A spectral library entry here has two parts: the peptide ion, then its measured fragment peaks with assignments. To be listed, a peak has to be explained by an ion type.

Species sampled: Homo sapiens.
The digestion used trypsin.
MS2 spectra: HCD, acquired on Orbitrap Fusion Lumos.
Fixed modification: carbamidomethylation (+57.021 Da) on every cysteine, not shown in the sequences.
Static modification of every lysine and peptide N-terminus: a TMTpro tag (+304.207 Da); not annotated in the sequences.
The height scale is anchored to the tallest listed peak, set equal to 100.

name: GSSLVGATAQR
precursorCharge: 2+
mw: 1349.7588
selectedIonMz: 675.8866
msms:
- {mz: 158.093, intensity: 12, annotation: "y1-NH3"}
- {mz: 175.119, intensity: 100, annotation: "y1"}
- {mz: 286.151, intensity: 35, annotation: "y2-NH3"}
- {mz: 303.177, intensity: 9, annotation: "y2"}
- {mz: 305.215, intensity: 19, annotation: "tag ion"}
- {mz: 362.237, intensity: 19, annotation: "b1"}
- {mz: 449.269, intensity: 14, annotation: "b2"}
- {mz: 475.262, intensity: 11, annotation: "y4"}
- {mz: 536.302, intensity: 22, annotation: "b3"}
- {mz: 603.322, intensity: 40, annotation: "y6"}
- {mz: 621.390, intensity: 14, annotation: "a4"}
- {mz: 649.387, intensity: 59, annotation: "b4"}
- {mz: 666.884, intensity: 46, annotation: "precursor-H2O++"}
- {mz: 702.391, intensity: 20, annotation: "y7"}
- {mz: 748.455, intensity: 68, annotation: "b5"}
- {mz: 805.476, intensity: 41, annotation: "b6"}
- {mz: 815.477, intensity: 13, annotation: "y8"}
- {mz: 876.515, intensity: 43, annotation: "b7"}
- {mz: 902.508, intensity: 16, annotation: "y9"}
- {mz: 977.565, intensity: 24, annotation: "b8"}
- {mz: 989.541, intensity: 24, annotation: "y10"}
- {mz: 1030.588, intensity: 11, annotation: "b9-H2O"}
- {mz: 1048.599, intensity: 17, annotation: "b9"}
Match confidence: secure, 99%

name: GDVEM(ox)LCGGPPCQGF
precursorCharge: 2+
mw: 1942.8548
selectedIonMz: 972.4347
msms:
- {mz: 120.081, intensity: 4, annotation: "immonium F"}
- {mz: 166.086, intensity: 5, annotation: "y1"}
- {mz: 258.091, intensity: 8, annotation: "internal PC"}
- {mz: 275.081, intensity: 5, annotation: "internal CGG"}
- {mz: 289.097, intensity: 6, annotation: "internal CQ"}
- {mz: 333.156, intensity: 10, annotation: "y3-H2O"}
- {mz: 351.166, intensity: 4, annotation: "y3"}
- {mz: 355.144, intensity: 14, annotation: "internal PPC"}
- {mz: 386.149, intensity: 13, annotation: "internal PCQ"}
- {mz: 477.263, intensity: 25, annotation: "b2"}
- {mz: 483.202, intensity: 27, annotation: "internal PPCQ"}
- {mz: 511.197, intensity: 4, annotation: "y4"}
- {mz: 540.223, intensity: 10, annotation: "internal PPCQG"}
- {mz: 576.332, intensity: 21, annotation: "b3"}
- {mz: 591.223, intensity: 8, annotation: "y5-NH3"}
- {mz: 608.250, intensity: 21, annotation: "y5"}
- {mz: 677.381, intensity: 5, annotation: "a4"}
- {mz: 688.276, intensity: 16, annotation: "y6-NH3"}
- {mz: 705.302, intensity: 100, annotation: "y6"}
- {mz: 705.375, intensity: 35, annotation: "b4"}
- {mz: 762.323, intensity: 5, annotation: "y7"}
- {mz: 788.411, intensity: 18, annotation: "b5-CH4SO"}
- {mz: 834.401, intensity: 5, annotation: "b5-H2O"}
- {mz: 852.410, intensity: 40, annotation: "b5"}
- {mz: 901.495, intensity: 13, annotation: "b6-CH4SO"}
- {mz: 937.498, intensity: 9, annotation: "a6"}
- {mz: 947.483, intensity: 4, annotation: "b6-H2O"}
- {mz: 965.494, intensity: 28, annotation: "b6"}
- {mz: 1061.526, intensity: 14, annotation: "b7-CH4SO"}
- {mz: 1097.529, intensity: 10, annotation: "a7"}
- {mz: 1118.547, intensity: 13, annotation: "b8-CH4SO"}
- {mz: 1125.523, intensity: 17, annotation: "b7"}
- {mz: 1175.568, intensity: 42, annotation: "b9-CH4SO"}
- {mz: 1182.546, intensity: 21, annotation: "b8"}
- {mz: 1211.572, intensity: 6, annotation: "a9"}
- {mz: 1221.555, intensity: 4, annotation: "b9-H2O"}
- {mz: 1239.567, intensity: 70, annotation: "b9"}
Match confidence: secure, 99%

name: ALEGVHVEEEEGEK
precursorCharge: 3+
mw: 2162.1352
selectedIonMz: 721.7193
msms:
- {mz: 110.071, intensity: 61, annotation: "immonium H"}
- {mz: 209.140, intensity: 6, annotation: "internal VH-CO"}
- {mz: 229.118, intensity: 2, annotation: "internal VE"}
- {mz: 237.135, intensity: 7, annotation: "internal VH"}
- {mz: 305.215, intensity: 5, annotation: "tag ion"}
- {mz: 348.167, intensity: 3, annotation: "internal HVE-H2O"}
- {mz: 366.177, intensity: 3, annotation: "internal HVE"}
- {mz: 376.252, intensity: 8, annotation: "b1"}
- {mz: 447.262, intensity: 2, annotation: "b6-H2O++"}
- {mz: 451.321, intensity: 24, annotation: "y1"}
- {mz: 456.268, intensity: 83, annotation: "b6++"}
- {mz: 489.336, intensity: 8, annotation: "b2"}
- {mz: 495.220, intensity: 2, annotation: "internal HVEE"}
- {mz: 505.802, intensity: 18, annotation: "b7++"}
- {mz: 570.323, intensity: 25, annotation: "b8++"}
- {mz: 580.363, intensity: 7, annotation: "y2"}
- {mz: 618.379, intensity: 12, annotation: "b3"}
- {mz: 634.844, intensity: 16, annotation: "b9++"}
- {mz: 637.385, intensity: 36, annotation: "y3"}
- {mz: 675.400, intensity: 38, annotation: "b4"}
- {mz: 695.345, intensity: 6, annotation: "y9++"}
- {mz: 695.847, intensity: 6, annotation: "y9++ isotope"}
- {mz: 699.366, intensity: 11, annotation: "b10++"}
- {mz: 699.867, intensity: 15, annotation: "b10++ isotope"}
- {mz: 715.716, intensity: 3, annotation: "precursor-H2O+++"}
- {mz: 716.051, intensity: 9, annotation: "precursor-NH3+++"}
- {mz: 746.474, intensity: 19, annotation: "a5"}
- {mz: 748.417, intensity: 5, annotation: "y4-H2O"}
- {mz: 763.887, intensity: 5, annotation: "b11++"}
- {mz: 764.388, intensity: 8, annotation: "y11-H2O++"}
- {mz: 766.427, intensity: 22, annotation: "y4"}
- {mz: 774.468, intensity: 100, annotation: "b5"}
- {mz: 792.397, intensity: 3, annotation: "b12++"}
- {mz: 792.899, intensity: 4, annotation: "b12++ isotope"}
- {mz: 856.918, intensity: 3, annotation: "b13++"}
- {mz: 877.459, intensity: 5, annotation: "y5-H2O"}
- {mz: 883.533, intensity: 3, annotation: "a6"}
- {mz: 895.469, intensity: 18, annotation: "y5"}
- {mz: 911.527, intensity: 10, annotation: "b6"}
- {mz: 1006.501, intensity: 5, annotation: "y6-H2O"}
- {mz: 1010.595, intensity: 2, annotation: "b7"}
- {mz: 1024.512, intensity: 18, annotation: "y6"}
- {mz: 1135.543, intensity: 8, annotation: "y7-H2O"}
- {mz: 1153.554, intensity: 32, annotation: "y7"}
- {mz: 1252.623, intensity: 14, annotation: "y8"}
- {mz: 1389.678, intensity: 5, annotation: "y9"}
Match confidence: secure, 99%

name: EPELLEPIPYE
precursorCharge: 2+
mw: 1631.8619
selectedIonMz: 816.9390
msms:
- {mz: 136.076, intensity: 12, annotation: "immonium Y"}
- {mz: 148.061, intensity: 2, annotation: "y1"}
- {mz: 183.149, intensity: 12, annotation: "internal PI-CO"}
- {mz: 211.144, intensity: 5, annotation: "internal PI"}
- {mz: 227.102, intensity: 6, annotation: "internal PE"}
- {mz: 233.128, intensity: 90, annotation: "internal PY-CO"}
- {mz: 243.134, intensity: 3, annotation: "internal EL"}
- {mz: 261.123, intensity: 55, annotation: "internal PY"}
- {mz: 293.113, intensity: 2, annotation: "y2-H2O"}
- {mz: 305.214, intensity: 6, annotation: "tag ion"}
- {mz: 311.124, intensity: 44, annotation: "y2"}
- {mz: 340.187, intensity: 6, annotation: "internal PEL"}
- {mz: 390.165, intensity: 3, annotation: "y3-H2O"}
- {mz: 406.262, intensity: 5, annotation: "a1"}
- {mz: 408.176, intensity: 100, annotation: "y3"}
- {mz: 434.257, intensity: 58, annotation: "b1"}
- {mz: 453.271, intensity: 4, annotation: "internal PELL"}
- {mz: 531.310, intensity: 2, annotation: "b2"}
- {mz: 582.313, intensity: 5, annotation: "internal PELLE"}
- {mz: 618.312, intensity: 2, annotation: "y5"}
- {mz: 632.360, intensity: 3, annotation: "a3"}
- {mz: 660.353, intensity: 32, annotation: "b3"}
- {mz: 679.366, intensity: 5, annotation: "internal PELLEP"}
- {mz: 745.440, intensity: 8, annotation: "a4"}
- {mz: 755.424, intensity: 2, annotation: "b4-H2O"}
- {mz: 773.436, intensity: 57, annotation: "b4"}
- {mz: 858.526, intensity: 7, annotation: "a5"}
- {mz: 868.508, intensity: 2, annotation: "b5-H2O"}
- {mz: 886.520, intensity: 39, annotation: "b5"}
- {mz: 987.569, intensity: 4, annotation: "a6"}
- {mz: 997.552, intensity: 3, annotation: "b6-H2O"}
- {mz: 1015.562, intensity: 76, annotation: "b6"}
- {mz: 1112.615, intensity: 23, annotation: "b7"}
- {mz: 1197.704, intensity: 8, annotation: "a8"}
- {mz: 1207.688, intensity: 2, annotation: "b8-H2O"}
- {mz: 1225.699, intensity: 20, annotation: "b8"}
Match confidence: secure, 99%